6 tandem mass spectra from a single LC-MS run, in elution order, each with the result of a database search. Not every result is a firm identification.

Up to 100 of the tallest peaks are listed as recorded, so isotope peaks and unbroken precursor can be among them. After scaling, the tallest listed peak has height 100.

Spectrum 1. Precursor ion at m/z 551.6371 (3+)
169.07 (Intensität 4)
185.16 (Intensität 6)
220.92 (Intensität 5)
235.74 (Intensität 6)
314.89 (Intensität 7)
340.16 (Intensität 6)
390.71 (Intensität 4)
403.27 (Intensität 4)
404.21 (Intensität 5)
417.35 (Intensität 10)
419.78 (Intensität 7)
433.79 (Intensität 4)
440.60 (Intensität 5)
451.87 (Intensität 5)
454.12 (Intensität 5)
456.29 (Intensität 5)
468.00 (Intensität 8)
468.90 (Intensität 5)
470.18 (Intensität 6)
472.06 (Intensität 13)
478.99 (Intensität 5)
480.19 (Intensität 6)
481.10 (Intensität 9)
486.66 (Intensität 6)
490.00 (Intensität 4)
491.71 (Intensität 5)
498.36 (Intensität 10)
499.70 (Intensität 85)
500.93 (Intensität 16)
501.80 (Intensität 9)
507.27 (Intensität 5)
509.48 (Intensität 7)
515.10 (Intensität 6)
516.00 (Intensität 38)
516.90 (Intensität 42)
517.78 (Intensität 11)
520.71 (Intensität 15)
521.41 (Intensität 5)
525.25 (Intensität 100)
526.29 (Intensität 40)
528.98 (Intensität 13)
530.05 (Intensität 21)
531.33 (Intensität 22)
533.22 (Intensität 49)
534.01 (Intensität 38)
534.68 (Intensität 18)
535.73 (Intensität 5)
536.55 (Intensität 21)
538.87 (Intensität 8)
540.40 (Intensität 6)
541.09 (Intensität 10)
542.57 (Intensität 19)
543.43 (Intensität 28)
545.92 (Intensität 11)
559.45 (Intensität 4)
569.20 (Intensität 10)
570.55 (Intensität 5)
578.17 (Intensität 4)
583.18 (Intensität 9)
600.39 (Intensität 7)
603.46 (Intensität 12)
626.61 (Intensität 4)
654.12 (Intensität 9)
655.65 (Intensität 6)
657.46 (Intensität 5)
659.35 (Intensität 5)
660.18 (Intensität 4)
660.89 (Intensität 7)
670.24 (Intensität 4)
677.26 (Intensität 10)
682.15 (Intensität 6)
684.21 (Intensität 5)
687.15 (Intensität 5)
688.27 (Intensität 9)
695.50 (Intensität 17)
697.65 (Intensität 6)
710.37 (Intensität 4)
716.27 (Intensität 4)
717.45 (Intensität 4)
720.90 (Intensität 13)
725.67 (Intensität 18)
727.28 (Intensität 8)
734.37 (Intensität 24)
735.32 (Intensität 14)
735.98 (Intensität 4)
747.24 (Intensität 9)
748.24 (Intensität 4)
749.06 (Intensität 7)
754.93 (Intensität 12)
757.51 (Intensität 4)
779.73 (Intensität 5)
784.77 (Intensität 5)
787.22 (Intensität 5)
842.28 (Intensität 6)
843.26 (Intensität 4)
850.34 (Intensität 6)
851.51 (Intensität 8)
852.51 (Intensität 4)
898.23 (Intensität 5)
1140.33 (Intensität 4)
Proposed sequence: GKD[Carbamidomethyl]IKGVSEIVHEGK
Confidence in the match: 45%
Also possible: GKDIK[Carbamidomethyl]GVSEIVHEGK (confidence 15%); something else (confidence 40%)
Ion assignments (best match):
| m/z | ion |
|---|---|
| 499.70 | y9^2+ |
| 734.37 | y13^2+ |
| 725.67 | b13^2+ or y13-18^2+ |
| 545.92 | parent-18^3+ |
| 569.20 | y5 |
| 660.89 | b12^2+ |
| 470.18 | y4 |
| 340.16 | b3-18 |

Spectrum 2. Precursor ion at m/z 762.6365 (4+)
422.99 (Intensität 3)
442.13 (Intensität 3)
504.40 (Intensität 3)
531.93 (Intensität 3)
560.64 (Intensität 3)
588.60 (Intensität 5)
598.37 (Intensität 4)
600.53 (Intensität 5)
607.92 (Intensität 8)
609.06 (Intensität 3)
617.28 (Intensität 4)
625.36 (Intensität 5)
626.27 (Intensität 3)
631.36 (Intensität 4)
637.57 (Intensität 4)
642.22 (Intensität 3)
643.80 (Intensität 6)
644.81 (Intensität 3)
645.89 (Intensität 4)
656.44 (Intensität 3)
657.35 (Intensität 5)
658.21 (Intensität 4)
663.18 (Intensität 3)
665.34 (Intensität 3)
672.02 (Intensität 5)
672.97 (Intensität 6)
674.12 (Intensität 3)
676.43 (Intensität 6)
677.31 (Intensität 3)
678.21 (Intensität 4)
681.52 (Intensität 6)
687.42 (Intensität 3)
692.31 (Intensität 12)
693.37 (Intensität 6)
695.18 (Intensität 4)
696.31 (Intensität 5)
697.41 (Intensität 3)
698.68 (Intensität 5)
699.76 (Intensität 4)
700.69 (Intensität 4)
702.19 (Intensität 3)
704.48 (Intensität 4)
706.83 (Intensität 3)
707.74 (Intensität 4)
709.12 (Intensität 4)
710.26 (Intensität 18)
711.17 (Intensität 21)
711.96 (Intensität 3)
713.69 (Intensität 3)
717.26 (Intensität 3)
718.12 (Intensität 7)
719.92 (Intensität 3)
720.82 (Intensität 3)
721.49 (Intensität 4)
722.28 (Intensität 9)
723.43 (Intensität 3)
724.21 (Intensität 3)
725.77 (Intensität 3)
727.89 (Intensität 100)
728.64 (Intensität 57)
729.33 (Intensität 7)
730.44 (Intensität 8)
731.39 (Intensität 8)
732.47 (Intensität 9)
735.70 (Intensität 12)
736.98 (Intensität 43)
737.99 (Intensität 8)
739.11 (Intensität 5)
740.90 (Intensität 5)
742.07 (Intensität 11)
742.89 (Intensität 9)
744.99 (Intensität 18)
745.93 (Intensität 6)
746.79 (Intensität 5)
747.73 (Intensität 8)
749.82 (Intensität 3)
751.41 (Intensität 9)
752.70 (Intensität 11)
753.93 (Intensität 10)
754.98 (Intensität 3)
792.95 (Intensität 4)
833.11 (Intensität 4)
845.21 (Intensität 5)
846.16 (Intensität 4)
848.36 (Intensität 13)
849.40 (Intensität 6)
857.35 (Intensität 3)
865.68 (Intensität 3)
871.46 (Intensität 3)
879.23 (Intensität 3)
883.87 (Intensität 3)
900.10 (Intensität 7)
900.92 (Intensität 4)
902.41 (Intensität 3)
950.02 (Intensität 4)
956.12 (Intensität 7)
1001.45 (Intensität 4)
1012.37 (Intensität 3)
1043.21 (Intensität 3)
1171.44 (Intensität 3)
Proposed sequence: [Carbamidomethyl]-ALNDHHVYLEGTLLKPNMVTAGHAC[Carbamidomethyl]TK
Confidence in the match: 35%
Also possible: ALNDH[Carbamidomethyl]HVYLEGTLLKPNMVTAGHAC[Carbamidomethyl]TK (confidence 10%); ALNDHH[Carbamidomethyl]VYLEGTLLKPNMVTAGHAC[Carbamidomethyl]TK (confidence 5%); something else (confidence 50%)
Ion assignments (best match):
| m/z | ion |
|---|---|
| 735.70 | y20^3+ |

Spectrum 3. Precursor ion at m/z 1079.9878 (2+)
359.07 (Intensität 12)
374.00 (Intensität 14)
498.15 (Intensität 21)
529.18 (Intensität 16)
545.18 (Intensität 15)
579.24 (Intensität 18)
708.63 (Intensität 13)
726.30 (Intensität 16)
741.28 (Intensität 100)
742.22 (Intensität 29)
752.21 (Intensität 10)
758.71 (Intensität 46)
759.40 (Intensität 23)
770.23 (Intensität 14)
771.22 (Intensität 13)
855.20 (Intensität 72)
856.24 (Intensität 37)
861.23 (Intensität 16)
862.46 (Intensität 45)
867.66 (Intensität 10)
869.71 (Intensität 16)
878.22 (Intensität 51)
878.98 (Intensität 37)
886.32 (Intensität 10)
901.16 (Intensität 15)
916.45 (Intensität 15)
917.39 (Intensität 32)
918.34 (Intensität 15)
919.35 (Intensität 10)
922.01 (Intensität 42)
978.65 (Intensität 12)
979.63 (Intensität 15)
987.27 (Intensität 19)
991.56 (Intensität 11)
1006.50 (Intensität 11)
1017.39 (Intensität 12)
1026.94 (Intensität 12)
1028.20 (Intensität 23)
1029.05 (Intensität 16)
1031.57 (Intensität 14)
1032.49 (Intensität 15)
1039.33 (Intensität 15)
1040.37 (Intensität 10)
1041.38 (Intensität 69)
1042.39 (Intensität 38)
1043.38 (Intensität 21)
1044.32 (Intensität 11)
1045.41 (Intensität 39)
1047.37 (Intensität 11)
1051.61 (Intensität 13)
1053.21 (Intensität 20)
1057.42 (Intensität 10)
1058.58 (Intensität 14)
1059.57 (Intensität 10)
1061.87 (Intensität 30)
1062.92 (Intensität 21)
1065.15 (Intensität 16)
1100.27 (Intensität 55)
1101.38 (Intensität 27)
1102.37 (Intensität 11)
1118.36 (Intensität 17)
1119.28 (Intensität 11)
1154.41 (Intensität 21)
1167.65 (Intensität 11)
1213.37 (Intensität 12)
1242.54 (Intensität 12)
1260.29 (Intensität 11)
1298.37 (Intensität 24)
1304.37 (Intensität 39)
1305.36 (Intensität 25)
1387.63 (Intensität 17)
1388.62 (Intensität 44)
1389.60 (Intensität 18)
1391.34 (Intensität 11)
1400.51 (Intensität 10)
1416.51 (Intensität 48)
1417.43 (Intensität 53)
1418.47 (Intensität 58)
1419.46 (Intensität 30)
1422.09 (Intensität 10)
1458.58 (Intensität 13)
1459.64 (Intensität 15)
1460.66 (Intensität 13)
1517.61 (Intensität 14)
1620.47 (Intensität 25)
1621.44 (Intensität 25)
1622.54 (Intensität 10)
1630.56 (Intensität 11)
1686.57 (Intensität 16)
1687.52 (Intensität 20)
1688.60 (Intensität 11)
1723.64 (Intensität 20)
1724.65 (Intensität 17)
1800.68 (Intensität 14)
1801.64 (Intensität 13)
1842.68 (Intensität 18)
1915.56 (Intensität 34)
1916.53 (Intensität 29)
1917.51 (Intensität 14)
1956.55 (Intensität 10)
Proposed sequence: [Carbamidomethyl]-C[Carbamidomethyl]VGVGESDGSIWNPDGIDPK
Confidence in the match: 75%
Also possible: something else (confidence 25%)
Ion assignments:
| m/z | ion |
|---|---|
| 741.28 | y7 |
| 855.20 | y8 |
| 1041.38 | y9 |
| 1418.47 | b13 |
| 1100.27 | b11-18 |
| 922.01 | y18^2+ |
| 1304.37 | b12 |
| 1042.39 | y9 13C |
| 856.24 | y8 13C |
| 1915.56 | b18 |
| 1419.46 | b13 13C |
| 742.22 | y7 13C |
| 1916.53 | b18 13C |
| 1101.38 | b11-18 13C |
| 1305.36 | b12 13C |
| 1298.37 | y12 |
| 1154.41 | y10 |
| 1687.52 | b16 |
| 987.27 | b10-18 |
| 1842.68 | y18 |
| 1118.36 | b11 |
| 861.23 | b8 |
| 1686.57 | y16 |
| 529.18 | y5 |
| 374.00 | b3 |
| 1800.68 | b17 |
| 1801.64 | b17 13C |
| 359.07 | y3 |
| 1119.28 | b11 13C |
| 1630.56 | b15 |
| 1688.60 | b16 13C |
| 1400.51 | b13-18 |

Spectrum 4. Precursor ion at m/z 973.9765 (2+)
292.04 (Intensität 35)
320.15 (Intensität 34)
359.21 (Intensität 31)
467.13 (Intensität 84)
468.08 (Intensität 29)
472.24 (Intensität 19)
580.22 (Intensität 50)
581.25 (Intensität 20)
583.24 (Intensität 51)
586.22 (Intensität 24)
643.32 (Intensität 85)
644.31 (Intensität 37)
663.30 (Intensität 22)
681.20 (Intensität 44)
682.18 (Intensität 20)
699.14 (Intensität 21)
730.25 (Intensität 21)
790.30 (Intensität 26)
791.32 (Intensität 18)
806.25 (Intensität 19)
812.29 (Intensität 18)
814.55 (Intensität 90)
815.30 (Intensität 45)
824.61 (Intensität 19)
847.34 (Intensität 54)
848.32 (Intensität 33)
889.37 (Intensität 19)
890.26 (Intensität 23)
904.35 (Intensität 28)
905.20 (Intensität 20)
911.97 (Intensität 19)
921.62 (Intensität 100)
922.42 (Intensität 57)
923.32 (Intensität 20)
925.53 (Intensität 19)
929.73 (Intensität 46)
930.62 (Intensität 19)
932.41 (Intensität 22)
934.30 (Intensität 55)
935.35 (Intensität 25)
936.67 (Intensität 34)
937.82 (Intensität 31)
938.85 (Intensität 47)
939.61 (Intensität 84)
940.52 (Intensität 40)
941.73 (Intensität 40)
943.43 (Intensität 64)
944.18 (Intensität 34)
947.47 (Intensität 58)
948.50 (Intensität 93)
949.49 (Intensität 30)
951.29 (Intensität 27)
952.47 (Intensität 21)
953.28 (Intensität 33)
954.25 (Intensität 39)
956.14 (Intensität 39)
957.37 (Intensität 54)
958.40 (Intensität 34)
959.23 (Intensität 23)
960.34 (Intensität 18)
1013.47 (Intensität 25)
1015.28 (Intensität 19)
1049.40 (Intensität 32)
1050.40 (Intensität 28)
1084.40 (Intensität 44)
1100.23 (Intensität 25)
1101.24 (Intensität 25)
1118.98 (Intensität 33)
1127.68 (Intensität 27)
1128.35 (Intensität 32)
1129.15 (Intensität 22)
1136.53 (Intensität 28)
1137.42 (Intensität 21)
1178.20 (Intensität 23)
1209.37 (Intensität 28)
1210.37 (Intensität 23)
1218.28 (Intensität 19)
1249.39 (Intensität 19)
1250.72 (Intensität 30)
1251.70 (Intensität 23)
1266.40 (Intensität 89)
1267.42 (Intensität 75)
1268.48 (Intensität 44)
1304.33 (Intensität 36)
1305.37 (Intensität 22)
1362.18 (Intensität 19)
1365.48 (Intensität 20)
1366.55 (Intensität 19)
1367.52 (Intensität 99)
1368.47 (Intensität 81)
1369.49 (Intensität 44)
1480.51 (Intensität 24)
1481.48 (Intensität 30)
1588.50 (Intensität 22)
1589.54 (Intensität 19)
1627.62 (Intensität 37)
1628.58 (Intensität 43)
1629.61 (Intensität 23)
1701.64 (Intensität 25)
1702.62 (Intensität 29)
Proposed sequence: [Carbamidomethyl]-YVFITGC[Carbamidomethyl]DSGFGNLLAR
Confidence in the match: 75%
Also possible: something else (confidence 25%)
Ion assignments:
| m/z | ion |
|---|---|
| 1367.52 | y13 |
| 814.55 | y15^2+ |
| 1266.40 | y12 |
| 643.32 | y6 |
| 467.13 | b3 |
| 1368.47 | y13 13C |
| 1267.42 | y12 13C |
| 934.30 | y9 |
| 847.34 | y8 |
| 580.22 | b4 |
| 681.20 | b5 |
| 1628.58 | y15 13C |
| 1627.62 | y15 |
| 644.31 | y6 13C |
| 1304.33 | b11 |
| 292.04 | a2 |
| 320.15 | b2 |
| 848.32 | y8 13C |
| 1049.40 | y10 |
| 359.21 | y3 |
| 468.08 | b3 13C |
| 1702.62 | b15 13C |
| 1209.37 | y11 |
| 790.30 | y7 |
| 935.35 | y9 13C |
| 1701.64 | b15 |
| 1100.23 | b9 |
| 1013.47 | b8 |
| 586.22 | y5 |
| 1480.51 | y14 |
| 1210.37 | y11 13C |
| 1588.50 | b14 |
| 663.30 | b5-18 |
| 1305.37 | b11 13C |
| 682.18 | b5 13C |
| 581.25 | b4 13C |
| 472.24 | y4 |
| 1589.54 | b14 13C |

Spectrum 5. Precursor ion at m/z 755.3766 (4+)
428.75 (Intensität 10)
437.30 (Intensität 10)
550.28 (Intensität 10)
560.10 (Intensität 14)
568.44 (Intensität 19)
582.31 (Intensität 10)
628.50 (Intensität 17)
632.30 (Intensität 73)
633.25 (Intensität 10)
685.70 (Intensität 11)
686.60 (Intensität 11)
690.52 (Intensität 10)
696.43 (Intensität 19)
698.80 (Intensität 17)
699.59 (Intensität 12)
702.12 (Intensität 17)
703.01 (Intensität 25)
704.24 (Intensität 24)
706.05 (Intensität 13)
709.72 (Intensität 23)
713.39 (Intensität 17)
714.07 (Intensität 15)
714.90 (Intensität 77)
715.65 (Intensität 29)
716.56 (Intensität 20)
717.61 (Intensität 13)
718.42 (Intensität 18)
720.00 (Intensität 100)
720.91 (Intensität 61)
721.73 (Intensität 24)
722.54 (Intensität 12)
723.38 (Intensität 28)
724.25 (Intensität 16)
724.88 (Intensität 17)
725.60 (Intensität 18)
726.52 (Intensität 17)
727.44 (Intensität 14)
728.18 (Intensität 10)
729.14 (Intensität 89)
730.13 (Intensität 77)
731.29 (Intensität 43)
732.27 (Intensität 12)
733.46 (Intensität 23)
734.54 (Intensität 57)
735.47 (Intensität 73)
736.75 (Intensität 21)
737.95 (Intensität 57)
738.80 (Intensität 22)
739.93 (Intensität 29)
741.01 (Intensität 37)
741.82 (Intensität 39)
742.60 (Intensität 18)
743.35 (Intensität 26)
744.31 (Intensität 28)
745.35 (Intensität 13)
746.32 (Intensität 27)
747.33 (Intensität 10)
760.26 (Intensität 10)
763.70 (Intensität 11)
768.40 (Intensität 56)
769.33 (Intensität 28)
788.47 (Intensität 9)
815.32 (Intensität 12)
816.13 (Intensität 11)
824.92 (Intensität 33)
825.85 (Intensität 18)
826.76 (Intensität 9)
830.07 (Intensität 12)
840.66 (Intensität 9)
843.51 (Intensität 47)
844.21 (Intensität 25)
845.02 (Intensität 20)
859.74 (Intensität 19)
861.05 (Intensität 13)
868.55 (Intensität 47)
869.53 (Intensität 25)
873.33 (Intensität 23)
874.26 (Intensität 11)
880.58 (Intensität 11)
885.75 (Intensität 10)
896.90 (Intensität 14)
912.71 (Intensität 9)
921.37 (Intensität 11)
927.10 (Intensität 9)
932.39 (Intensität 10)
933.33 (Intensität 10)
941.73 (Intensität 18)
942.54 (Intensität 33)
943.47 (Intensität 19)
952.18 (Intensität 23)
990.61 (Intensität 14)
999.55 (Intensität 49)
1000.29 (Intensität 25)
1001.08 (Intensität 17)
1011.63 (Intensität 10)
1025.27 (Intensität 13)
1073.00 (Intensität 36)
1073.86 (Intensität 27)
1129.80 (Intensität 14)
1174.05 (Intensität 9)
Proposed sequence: IKENFQIFDFSLTEEEMKDIDALNK picked at isotope +1
Confidence in the match: 99%
Explained intensity: 16%
Ion assignments:
| m/z | ion |
|---|---|
| 632.30 | b5 |
| 768.40 | y13^2+ |
| 999.55 | y17^2+ |
| 868.55 | y15^2+ |
| 741.82 | b12^2+ |
| 1073.00 | y18^2+ |
| 824.92 | y14^2+ |
| 1129.80 | y19^2+ |
| 633.25 | b5 13C |
| 760.26 | b6 |
| 788.47 | y7 |

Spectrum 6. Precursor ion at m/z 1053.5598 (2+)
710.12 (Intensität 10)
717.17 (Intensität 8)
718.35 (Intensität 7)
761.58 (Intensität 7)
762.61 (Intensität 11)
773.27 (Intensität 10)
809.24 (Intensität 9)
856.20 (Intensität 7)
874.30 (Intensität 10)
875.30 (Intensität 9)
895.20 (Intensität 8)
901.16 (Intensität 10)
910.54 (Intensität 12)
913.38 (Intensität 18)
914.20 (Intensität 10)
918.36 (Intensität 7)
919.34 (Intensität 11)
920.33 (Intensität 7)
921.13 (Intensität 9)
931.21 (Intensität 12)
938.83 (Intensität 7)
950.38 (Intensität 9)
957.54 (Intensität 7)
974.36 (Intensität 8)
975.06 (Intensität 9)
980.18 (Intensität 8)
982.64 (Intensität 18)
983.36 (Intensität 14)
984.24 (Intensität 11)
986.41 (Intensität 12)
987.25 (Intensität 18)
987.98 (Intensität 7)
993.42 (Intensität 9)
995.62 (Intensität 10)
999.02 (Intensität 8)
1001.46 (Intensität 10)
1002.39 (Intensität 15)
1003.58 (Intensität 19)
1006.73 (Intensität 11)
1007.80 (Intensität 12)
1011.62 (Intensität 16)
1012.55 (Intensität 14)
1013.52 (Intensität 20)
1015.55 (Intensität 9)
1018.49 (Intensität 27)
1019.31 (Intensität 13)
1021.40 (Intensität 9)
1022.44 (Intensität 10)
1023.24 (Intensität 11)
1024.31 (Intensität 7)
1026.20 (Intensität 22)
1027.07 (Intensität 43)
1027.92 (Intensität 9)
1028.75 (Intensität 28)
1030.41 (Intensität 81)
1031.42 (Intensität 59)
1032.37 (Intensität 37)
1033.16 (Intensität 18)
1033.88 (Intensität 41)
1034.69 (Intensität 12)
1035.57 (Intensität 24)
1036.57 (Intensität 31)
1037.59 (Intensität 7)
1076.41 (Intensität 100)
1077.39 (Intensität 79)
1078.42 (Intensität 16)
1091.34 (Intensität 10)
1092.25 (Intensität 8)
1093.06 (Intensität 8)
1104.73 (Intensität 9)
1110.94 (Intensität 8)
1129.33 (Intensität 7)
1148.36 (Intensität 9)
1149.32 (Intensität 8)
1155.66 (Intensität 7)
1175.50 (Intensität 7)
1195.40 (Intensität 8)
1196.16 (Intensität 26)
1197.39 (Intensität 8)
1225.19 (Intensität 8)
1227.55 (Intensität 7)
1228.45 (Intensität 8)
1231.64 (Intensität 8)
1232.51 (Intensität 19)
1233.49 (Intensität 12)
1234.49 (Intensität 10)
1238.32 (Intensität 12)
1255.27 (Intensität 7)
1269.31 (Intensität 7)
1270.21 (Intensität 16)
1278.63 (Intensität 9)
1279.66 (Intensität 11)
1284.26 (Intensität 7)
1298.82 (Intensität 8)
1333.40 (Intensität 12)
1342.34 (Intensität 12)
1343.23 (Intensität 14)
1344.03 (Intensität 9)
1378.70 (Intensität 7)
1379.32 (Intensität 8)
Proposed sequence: [Carbamidomethyl]-VILQDFTGVPAVVDFAAMR
Confidence in the match: 30%
Also possible: something else (confidence 70%)
Ion assignments:
| m/z | ion |
|---|---|
| 1076.41 | y10 |
| 1030.41 | b9 |
| 1077.39 | y10 13C |
| 1031.42 | b9 13C |
| 1232.51 | y12 |
| 913.38 | b8-18 |
| 931.21 | b8 |
| 1233.49 | y12 13C |
| 1333.40 | y13 |
| 1279.66 | b12-18 |
| 874.30 | b7 |
| 914.20 | b8-18 13C |
| 710.12 | y6 |
| 773.27 | b6 |
| 809.24 | y7 |
| 1175.50 | y11 |
| 1378.70 | b13-18 |

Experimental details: Conditions of this sample: material: liver. Peptides were produced with trypsin as the protease. Fragmentation = CID. Fragments were measured at unit resolution, so match them within 0.5 m/z.